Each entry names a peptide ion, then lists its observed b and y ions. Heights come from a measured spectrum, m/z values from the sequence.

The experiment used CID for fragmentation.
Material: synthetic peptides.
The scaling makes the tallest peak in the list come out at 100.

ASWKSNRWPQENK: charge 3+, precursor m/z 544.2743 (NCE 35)
159.076 [9%] b_2+
237.129 [1%] b_4++
261.156 [41%] y_2+
308.158 [3%] y_5++
345.156 [3%] b_3+
390.198 [3%] y_3+
401.198 [2%] y_6++
415.717 [13%] b_7++
473.251 [6%] b_4+
479.249 [7%] y_7++
508.757 [22%] b_8++
518.257 [12%] y_4+
536.270 [9%] y_8++
557.283 [3%] b_9++
560.283 [2%] b_5+
579.786 [100%] y_9++
615.310 [27%] y_5+
621.312 [21%] b_10++
643.834 [64%] y_10++
674.326 [2%] b_6+
685.834 [72%] b_11++
736.873 [40%] y_11++
742.855 [70%] b_12++
780.389 [12%] y_12++
801.389 [8%] y_6+
830.427 [3%] b_7+
957.490 [1%] y_7+
1016.506 [6%] b_8+
1071.533 [1%] y_8+
1113.559 [1%] b_9+
1158.565 [2%] y_9+
1241.617 [1%] b_10+
1286.660 [1%] y_10+
1370.660 [1%] b_11+

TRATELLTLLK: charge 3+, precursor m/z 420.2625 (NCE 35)
147.113 [5%] y_1+
187.144 [2%] y_3++
215.624 [3%] b_4++
237.668 [7%] y_4++
258.156 [5%] b_2+
260.197 [11%] y_2+
280.145 [38%] b_5++
294.210 [33%] y_5++
329.193 [15%] b_3+
336.687 [76%] b_6++
350.752 [47%] y_6++
373.281 [20%] y_3+
393.229 [74%] b_7++
415.273 [3%] y_7++
430.241 [11%] b_4+
443.753 [24%] b_8++
465.797 [1%] y_8++
474.329 [100%] y_4+
500.295 [12%] b_9++
501.316 [5%] y_9++
556.837 [12%] b_10++
559.283 [51%] b_5+
579.366 [5%] y_10++
587.413 [76%] y_5+
672.367 [38%] b_6+
700.497 [24%] y_6+
785.452 [4%] b_7+
829.539 [1%] y_7+
886.499 [1%] b_8+
999.583 [1%] b_9+

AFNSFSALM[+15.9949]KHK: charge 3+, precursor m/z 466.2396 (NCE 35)
142.589 [1%] y_2++
147.113 [1%] y_1+
219.113 [8%] b_2+
280.155 [1%] y_4++
284.172 [1%] y_2+
333.156 [1%] b_3+
336.697 [1%] y_5++
372.215 [1%] y_6++
412.267 [1%] y_3+
415.731 [2%] y_7++
420.188 [1%] b_4+
489.266 [4%] y_8++
532.781 [11%] y_9++
559.302 [1%] y_4+
589.803 [100%] y_10++
625.803 [1%] b_11++
663.337 [7%] y_11++
672.386 [1%] y_5+
725.325 [1%] b_7+
743.423 [1%] y_6+
830.455 [1%] y_7+
838.409 [1%] b_8+
977.524 [1%] y_8+
985.445 [1%] b_9+
1113.540 [1%] b_10+
1178.599 [1%] y_10+

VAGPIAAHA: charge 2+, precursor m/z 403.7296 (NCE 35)
171.113 [32%] b_2+
185.098 [1%] y_4++
227.114 [1%] y_2+
228.134 [9%] b_3+
241.640 [1%] y_5++
290.166 [14%] y_6++
298.151 [4%] y_3+
318.677 [67%] y_7++
325.187 [1%] b_4+
354.195 [4%] y_8++
359.206 [7%] b_8++
369.188 [9%] y_4+
438.271 [3%] b_5+
482.272 [4%] y_5+
509.308 [3%] b_6+
579.325 [16%] y_6+
580.345 [5%] b_7+
636.346 [100%] y_7+
707.383 [13%] y_8+
717.404 [1%] b_8+

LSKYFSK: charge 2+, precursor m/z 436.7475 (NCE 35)
147.113 [8%] y_1+
201.123 [25%] b_2+
234.145 [12%] y_2+
246.644 [1%] b_4++
320.179 [2%] b_5++
329.218 [6%] b_3+
336.689 [54%] y_5++
380.205 [71%] y_6++
381.213 [20%] y_3+
492.282 [11%] b_4+
544.277 [96%] y_4+
639.350 [14%] b_5+
672.372 [100%] y_5+
726.382 [23%] b_6+
759.404 [87%] y_6+

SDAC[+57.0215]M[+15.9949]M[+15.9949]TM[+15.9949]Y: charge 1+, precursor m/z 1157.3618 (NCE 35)
329.117 [2%] y_2+
430.164 [5%] y_3+
577.200 [19%] y_4+
581.169 [9%] b_5+
724.235 [39%] y_5+
728.205 [36%] b_6+
829.253 [35%] b_7+
884.266 [50%] y_6+
955.303 [37%] y_7+
976.288 [100%] b_8+
1070.330 [3%] y_8+

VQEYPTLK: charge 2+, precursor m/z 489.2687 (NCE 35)
147.113 [1%] y_1+
228.134 [27%] b_2+
260.197 [1%] y_2+
311.184 [1%] y_5++
357.177 [9%] b_3+
361.245 [1%] y_3+
439.735 [17%] y_7++
458.297 [10%] y_4+
520.240 [3%] b_4+
617.293 [1%] b_5+
621.361 [20%] y_5+
718.341 [1%] b_6+
750.403 [100%] y_6+
831.425 [2%] b_7+
878.462 [3%] y_7+

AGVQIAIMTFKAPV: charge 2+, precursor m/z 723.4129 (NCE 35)
215.139 [18%] y_2+
228.134 [1%] b_3+
286.176 [12%] y_3+
356.193 [1%] b_4+
397.217 [1%] y_7++
414.271 [8%] y_4+
469.277 [4%] b_5+
489.278 [1%] y_9++
540.314 [10%] b_6+
545.820 [2%] y_10++
561.340 [11%] y_5+
580.828 [3%] b_11++
609.849 [5%] y_11++
616.347 [6%] b_12++
653.398 [10%] b_7+
659.384 [4%] y_12++
662.387 [13%] y_6+
664.873 [15%] b_13++
687.894 [3%] y_13++
784.439 [9%] b_8+
793.428 [11%] y_7+
885.486 [7%] b_9+
906.512 [14%] y_8+
977.549 [9%] y_9+
1032.555 [10%] b_10+
1090.633 [2%] y_10+
1160.650 [19%] b_11+
1218.692 [2%] y_11+
1231.687 [100%] b_12+
1317.760 [1%] y_12+
1328.740 [1%] b_13+

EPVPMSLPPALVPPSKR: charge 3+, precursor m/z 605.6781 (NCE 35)
175.119 [1%] y_1+
227.103 [1%] b_2+
244.153 [1%] y_4++
292.679 [5%] y_5++
303.214 [1%] y_2+
326.171 [2%] b_3+
342.214 [1%] y_6++
423.224 [1%] b_4+
434.274 [1%] y_8++
482.801 [1%] y_9++
487.299 [2%] y_4+
531.327 [53%] y_10++
554.264 [1%] b_5+
584.352 [10%] y_5+
587.869 [39%] y_11++
631.385 [96%] y_12++
641.296 [1%] b_6+
683.420 [1%] y_6+
696.905 [11%] y_13++
745.432 [100%] y_14++
754.380 [1%] b_7+
794.966 [8%] y_15++
843.492 [1%] y_16++
851.433 [1%] b_8+
867.541 [1%] y_8+
948.486 [1%] b_9+
964.594 [1%] y_9+
1019.523 [1%] b_10+
1061.647 [1%] y_10+
1132.607 [1%] b_11+
1231.676 [1%] b_12+
1261.763 [1%] y_12+

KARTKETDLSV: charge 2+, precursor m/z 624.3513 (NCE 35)
200.139 [1%] b_2+
205.118 [2%] y_2+
293.195 [1%] b_5++
318.202 [2%] y_3+
356.240 [3%] b_3+
357.716 [1%] b_6++
396.211 [1%] y_7++
408.240 [3%] b_7++
433.229 [1%] y_4+
457.288 [11%] b_4+
465.754 [24%] b_8++
522.296 [100%] b_9++
524.785 [1%] y_9++
534.277 [4%] y_5+
560.304 [6%] y_10++
565.812 [94%] b_10++
585.383 [9%] b_5+
663.320 [1%] y_6+
714.426 [9%] b_6+
791.415 [1%] y_7+
815.473 [3%] b_7+
892.462 [2%] y_8+
930.500 [22%] b_8+
1043.584 [6%] b_9+
1048.563 [1%] y_9+
1119.600 [2%] y_10+
1130.616 [1%] b_10+

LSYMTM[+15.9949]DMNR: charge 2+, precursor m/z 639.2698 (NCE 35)
201.123 [3%] b_2+
289.162 [7%] y_2+
341.636 [1%] y_5++
364.187 [12%] b_3+
392.160 [4%] y_6++
420.202 [10%] y_3+
457.680 [4%] y_7++
495.227 [7%] b_4+
535.229 [18%] y_4+
539.212 [100%] y_8++
582.728 [13%] y_9++
596.275 [7%] b_5+
682.265 [23%] y_5+
743.310 [5%] b_6+
783.312 [74%] y_6+
858.337 [7%] b_7+
914.353 [39%] y_7+
989.378 [3%] b_8+
1077.416 [21%] y_8+
1103.421 [4%] b_9+
1164.448 [5%] y_9+